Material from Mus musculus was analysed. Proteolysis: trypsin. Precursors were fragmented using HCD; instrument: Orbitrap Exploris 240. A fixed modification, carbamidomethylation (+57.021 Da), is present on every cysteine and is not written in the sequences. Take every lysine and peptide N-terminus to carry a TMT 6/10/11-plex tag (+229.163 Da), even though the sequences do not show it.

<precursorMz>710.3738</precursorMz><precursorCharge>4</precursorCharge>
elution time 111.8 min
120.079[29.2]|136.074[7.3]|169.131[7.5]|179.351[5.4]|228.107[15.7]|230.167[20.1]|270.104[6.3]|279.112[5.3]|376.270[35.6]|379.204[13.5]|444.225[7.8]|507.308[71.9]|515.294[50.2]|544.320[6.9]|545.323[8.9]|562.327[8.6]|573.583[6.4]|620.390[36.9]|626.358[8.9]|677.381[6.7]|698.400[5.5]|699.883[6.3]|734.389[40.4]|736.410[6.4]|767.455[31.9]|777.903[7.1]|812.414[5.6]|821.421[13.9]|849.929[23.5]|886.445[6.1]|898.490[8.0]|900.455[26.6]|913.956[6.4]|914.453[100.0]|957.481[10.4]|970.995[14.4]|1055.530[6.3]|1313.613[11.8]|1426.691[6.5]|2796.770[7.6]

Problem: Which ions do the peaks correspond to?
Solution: 120.079 is F immonium | 230.167 is cleaved tag | 279.112 is int(MF) | 376.270 is y1+ | 507.308 is y2+ | 515.294 is b3+ | 562.327 is b8++ | 620.390 is y3+ | 626.358 is b10++ | 734.389 is b12++ | 767.455 is y4+ | 777.903 is b13++ | 812.414 is b14-H2O++ | 821.421 is b14++ | 849.929 is b15++ | 898.490 is y5+ | 914.453 is b16++ | 970.995 is b17++

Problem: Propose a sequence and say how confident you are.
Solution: GLDPERIIGATDSSGELMFLMK, 0.99

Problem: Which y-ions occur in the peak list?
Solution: y1, y2, y3, y4 and y5.